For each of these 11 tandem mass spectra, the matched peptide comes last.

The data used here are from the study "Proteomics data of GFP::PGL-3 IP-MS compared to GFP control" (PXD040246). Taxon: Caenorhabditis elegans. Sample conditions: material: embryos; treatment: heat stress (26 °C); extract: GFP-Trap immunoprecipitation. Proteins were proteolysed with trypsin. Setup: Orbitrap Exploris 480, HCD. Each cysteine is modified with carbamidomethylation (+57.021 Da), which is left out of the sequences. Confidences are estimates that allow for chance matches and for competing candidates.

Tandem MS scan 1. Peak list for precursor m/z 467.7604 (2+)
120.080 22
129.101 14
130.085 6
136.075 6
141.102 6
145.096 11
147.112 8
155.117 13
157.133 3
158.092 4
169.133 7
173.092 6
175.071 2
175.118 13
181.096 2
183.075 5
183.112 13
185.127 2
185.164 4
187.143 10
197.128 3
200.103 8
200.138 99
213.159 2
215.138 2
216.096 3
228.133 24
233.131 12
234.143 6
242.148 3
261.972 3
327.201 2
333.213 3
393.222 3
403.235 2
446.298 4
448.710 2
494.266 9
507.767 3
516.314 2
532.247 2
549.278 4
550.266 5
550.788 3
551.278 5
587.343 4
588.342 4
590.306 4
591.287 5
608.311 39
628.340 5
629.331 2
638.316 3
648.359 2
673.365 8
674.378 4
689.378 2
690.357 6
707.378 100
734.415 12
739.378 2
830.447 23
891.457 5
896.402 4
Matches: {"NIVNTAFR": "near certain"}
Fragment annotation:
* 120.080 = immonium F
* 145.096 = internal TA-CO
* 158.092 = y1-NH3+
* 173.092 = internal TA
* 175.118 = y1+
* 185.164 = internal IV-CO
* 200.138 = a2+
* 213.159 = internal IV
* 216.096 = internal NT
* 228.133 = b2+
* 327.201 = b3+
* 393.222 = y3+
* 494.266 = y4+
* 590.306 = y5-H2O+
* 591.287 = y5-NH3+
* 608.311 = y5+
* 690.357 = y6-NH3+
* 707.378 = y6+

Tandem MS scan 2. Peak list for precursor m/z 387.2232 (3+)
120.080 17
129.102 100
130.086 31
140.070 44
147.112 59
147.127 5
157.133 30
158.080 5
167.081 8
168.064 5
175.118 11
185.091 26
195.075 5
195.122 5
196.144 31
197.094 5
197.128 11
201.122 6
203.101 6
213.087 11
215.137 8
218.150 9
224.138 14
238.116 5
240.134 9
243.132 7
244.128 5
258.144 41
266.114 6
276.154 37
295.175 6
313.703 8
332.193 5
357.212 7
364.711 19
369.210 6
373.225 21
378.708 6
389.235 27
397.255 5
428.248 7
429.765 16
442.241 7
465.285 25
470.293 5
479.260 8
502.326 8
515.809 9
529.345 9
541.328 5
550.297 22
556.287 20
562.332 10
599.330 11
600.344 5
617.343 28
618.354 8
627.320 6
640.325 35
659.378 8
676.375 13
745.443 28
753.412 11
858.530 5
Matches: {"ETALKDLIEK": "near certain"}
Fragment annotation:
* 129.102 = y1-H2O+
* 130.086 = y1-NH3+
* 147.112 = y1+
* 195.122 = y3++
* 203.101 = a2+
* 213.087 = b2-H2O+
* 215.137 = internal IE-CO
* 243.132 = internal IE
* 244.128 = internal KD
* 258.144 = y2-H2O+
* 276.154 = y2+
* 357.212 = internal LKD
* 364.711 = y6-NH3++
* 373.225 = y6++
* 389.235 = y3+
* 428.248 = internal ALKD
* 429.765 = y7++
* 465.285 = y8++
* 470.293 = internal LKDL
* 502.326 = y4+
* 515.809 = y9++
* 599.330 = y5-H2O+
* 617.343 = y5+
* 640.325 = b6-H2O+
* 745.443 = y6+
* 753.412 = b7-H2O+
* 858.530 = y7+

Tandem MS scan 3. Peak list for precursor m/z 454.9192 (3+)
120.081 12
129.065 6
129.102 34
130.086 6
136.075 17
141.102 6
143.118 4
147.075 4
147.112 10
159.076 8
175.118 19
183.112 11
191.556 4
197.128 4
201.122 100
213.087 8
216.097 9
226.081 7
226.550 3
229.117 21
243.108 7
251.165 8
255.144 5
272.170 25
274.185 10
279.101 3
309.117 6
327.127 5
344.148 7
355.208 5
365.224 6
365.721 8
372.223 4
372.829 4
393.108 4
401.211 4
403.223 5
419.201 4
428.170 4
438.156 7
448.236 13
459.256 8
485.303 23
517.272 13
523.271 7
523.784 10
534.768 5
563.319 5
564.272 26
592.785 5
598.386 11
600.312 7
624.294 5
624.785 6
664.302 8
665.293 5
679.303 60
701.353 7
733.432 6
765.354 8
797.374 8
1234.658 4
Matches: {"KATALLTM(ox)NEVR": "near certain"}
Fragment annotation:
* 175.118 = y1+
* 183.112 = b2-NH3+
* 274.185 = y2+
* 372.223 = b4+
* 403.223 = y3+
* 485.303 = b5+
* 517.272 = y4+
* 523.271 = y9-NH3++
* 598.386 = b6+
* 664.302 = y5+
* 701.353 = y6-CH4SO+
* 765.354 = y6+
* 1234.658 = y11+

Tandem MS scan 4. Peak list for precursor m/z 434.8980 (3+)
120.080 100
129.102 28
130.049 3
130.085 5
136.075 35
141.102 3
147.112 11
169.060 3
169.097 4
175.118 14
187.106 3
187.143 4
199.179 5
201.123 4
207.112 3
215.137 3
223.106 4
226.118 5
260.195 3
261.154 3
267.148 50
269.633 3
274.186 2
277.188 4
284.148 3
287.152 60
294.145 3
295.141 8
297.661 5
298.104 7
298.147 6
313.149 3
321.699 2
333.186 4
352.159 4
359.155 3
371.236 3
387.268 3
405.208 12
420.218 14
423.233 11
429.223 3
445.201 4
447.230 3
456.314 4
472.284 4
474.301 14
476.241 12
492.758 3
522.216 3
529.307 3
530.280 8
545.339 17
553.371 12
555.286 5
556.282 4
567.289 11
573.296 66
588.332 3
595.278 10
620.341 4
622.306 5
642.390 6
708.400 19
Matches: {"DKDVHYASLVR": "near certain"}
Fragment annotation:
* 136.075 = immonium Y
* 175.118 = y1+
* 226.118 = b2-H2O+
* 274.186 = y2+
* 298.147 = b5++
* 352.159 = internal DVH
* 359.155 = b3+
* 387.268 = y3+
* 423.233 = y7++
* 429.223 = precursor-NH3+++
* 474.301 = y4+
* 530.280 = y9++
* 545.339 = y5+
* 567.289 = a5+
* 595.278 = b5+
* 708.400 = y6+

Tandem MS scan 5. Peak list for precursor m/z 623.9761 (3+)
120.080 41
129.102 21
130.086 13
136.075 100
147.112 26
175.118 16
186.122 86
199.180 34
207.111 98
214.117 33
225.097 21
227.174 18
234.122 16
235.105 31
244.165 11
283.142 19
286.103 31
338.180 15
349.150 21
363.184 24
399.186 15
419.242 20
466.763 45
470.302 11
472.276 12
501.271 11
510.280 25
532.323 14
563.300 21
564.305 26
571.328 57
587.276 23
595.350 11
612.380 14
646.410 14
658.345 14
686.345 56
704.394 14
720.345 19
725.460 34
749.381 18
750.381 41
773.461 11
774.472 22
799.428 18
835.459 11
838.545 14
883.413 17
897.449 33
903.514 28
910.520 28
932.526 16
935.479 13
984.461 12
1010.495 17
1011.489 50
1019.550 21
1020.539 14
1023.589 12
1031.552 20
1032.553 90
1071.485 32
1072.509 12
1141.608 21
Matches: {"RLDDSVLSTYMFHGTK": "very likely"}
Fragment annotation:
* 120.080 = immonium F
* 129.102 = y1-H2O+
* 130.086 = y1-NH3+
* 136.075 = immonium Y
* 147.112 = y1+
* 587.276 = b5+
* 658.345 = a6+
* 686.345 = b6+
* 720.345 = y6+
* 799.428 = b7+
* 883.413 = y7+
* 984.461 = y8+
* 1071.485 = y9+

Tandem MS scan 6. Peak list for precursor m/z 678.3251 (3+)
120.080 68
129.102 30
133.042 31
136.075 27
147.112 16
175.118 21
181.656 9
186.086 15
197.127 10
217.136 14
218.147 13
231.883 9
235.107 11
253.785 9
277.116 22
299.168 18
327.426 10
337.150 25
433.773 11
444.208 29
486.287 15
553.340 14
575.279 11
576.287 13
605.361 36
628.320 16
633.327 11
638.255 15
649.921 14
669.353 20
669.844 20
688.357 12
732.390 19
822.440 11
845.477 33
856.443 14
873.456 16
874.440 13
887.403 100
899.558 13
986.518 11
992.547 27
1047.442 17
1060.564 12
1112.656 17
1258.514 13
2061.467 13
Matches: {"FEVAQIANLCPENAEEAK": "very likely"}
Fragment annotation:
* 120.080 = immonium F
* 129.102 = y1-H2O+
* 133.042 = immonium C(cam)
* 147.112 = y1+
* 218.147 = y2+
* 277.116 = b2+
* 299.168 = internal VAQ
* 444.208 = y8++
* 575.279 = b5+
* 688.357 = b6+
* 873.456 = b8+
* 887.403 = y8+
* 986.518 = b9+
* 1047.442 = y9+

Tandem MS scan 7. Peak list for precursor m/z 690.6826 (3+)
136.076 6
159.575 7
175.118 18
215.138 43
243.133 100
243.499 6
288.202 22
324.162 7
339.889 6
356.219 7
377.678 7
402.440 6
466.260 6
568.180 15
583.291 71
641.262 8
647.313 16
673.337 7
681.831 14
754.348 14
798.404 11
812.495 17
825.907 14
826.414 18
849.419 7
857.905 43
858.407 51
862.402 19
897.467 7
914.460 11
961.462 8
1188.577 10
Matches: {"LEIPEYHNIVNTPM(ox)DLR": "very likely"}
Fragment annotation:
* 136.076 = immonium Y
* 175.118 = y1+
* 215.138 = a2+
* 243.133 = b2+
* 288.202 = y2+
* 324.162 = y5++
* 356.219 = b3+
* 641.262 = internal PEYHN
* 647.313 = y5+
* 754.348 = internal PEYHNI
* 798.404 = y7-CH4SO+
* 825.907 = b14-NH3++
* 826.414 = b14-NH3++ isotope
* 857.905 = y14++
* 858.407 = y14++ isotope
* 862.402 = y7+
* 914.460 = y15++
* 961.462 = y8+
* 1188.577 = y10+

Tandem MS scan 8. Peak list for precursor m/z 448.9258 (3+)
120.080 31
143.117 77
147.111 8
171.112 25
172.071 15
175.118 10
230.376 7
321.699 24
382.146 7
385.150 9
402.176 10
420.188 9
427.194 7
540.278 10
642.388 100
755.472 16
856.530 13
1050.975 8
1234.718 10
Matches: {"AVGNFTIPEIKR": "very likely"}
Fragment annotation:
* 120.080 = immonium F
* 143.117 = a2+
* 171.112 = b2+
* 172.071 = internal GN
* 175.118 = y1+
* 321.699 = y5++
* 420.188 = internal GNFT
* 642.388 = y5+
* 755.472 = y6+
* 856.530 = y7+

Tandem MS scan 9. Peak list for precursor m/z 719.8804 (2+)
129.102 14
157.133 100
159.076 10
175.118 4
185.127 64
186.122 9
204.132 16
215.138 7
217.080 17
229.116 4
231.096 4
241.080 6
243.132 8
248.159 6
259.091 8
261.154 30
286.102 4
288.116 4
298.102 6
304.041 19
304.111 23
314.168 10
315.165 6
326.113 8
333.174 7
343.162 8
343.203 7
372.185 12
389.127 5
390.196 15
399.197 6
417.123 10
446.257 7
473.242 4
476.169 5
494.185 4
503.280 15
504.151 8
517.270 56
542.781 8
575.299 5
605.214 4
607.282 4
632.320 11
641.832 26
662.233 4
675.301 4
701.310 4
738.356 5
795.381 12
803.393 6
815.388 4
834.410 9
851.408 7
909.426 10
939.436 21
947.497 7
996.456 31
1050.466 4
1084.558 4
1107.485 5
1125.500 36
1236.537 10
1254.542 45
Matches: {"GVPTHLADGTEITK": "very likely"}
Fragment annotation:
* 129.102 = a2+
* 248.159 = y2+
* 542.781 = y10++
* 641.832 = y12++
* 834.410 = y8+
* 947.497 = y9+
* 1084.558 = y10+

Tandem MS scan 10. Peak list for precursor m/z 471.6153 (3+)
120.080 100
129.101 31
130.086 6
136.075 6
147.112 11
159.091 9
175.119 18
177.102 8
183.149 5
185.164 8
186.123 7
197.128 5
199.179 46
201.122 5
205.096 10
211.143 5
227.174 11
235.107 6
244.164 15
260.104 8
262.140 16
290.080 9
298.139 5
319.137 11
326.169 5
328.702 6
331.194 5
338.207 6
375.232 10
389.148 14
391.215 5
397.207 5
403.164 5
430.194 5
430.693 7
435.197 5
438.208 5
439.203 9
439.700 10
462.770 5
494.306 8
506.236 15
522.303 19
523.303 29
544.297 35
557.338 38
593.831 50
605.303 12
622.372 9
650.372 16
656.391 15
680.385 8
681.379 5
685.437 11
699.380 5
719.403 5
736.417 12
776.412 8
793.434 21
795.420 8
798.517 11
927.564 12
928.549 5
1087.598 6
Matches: {"IIVCELKPTLAR": "near certain"}
Fragment annotation:
* 175.119 = y1+
* 199.179 = a2+
* 227.174 = b2+
* 389.148 = internal VCE
* 403.164 = internal CEL
* 544.297 = y9++
* 557.338 = y5+
* 593.831 = y10++
* 650.372 = y11++
* 685.437 = y6+
* 798.517 = y7+
* 927.564 = y8+
* 1087.598 = y9+

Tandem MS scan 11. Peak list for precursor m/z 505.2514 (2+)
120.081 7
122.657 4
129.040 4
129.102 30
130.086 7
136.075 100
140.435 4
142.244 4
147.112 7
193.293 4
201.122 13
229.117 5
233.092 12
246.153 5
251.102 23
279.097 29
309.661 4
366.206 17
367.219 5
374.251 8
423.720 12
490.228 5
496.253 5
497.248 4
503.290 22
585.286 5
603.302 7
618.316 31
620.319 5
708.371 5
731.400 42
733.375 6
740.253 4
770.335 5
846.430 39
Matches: {"YDLDEARK": "near certain"}
Fragment annotation:
* 129.102 = y1-H2O+
* 130.086 = y1-NH3+
* 136.075 = immonium Y
* 147.112 = y1+
* 201.122 = internal DL-CO
* 229.117 = internal DL
* 251.102 = a2+
* 279.097 = b2+
* 309.661 = y5++
* 366.206 = y6++
* 374.251 = y3+
* 423.720 = y7++
* 496.253 = precursor-H2O++
* 503.290 = y4+
* 618.316 = y5+
* 731.400 = y6+
* 846.430 = y7+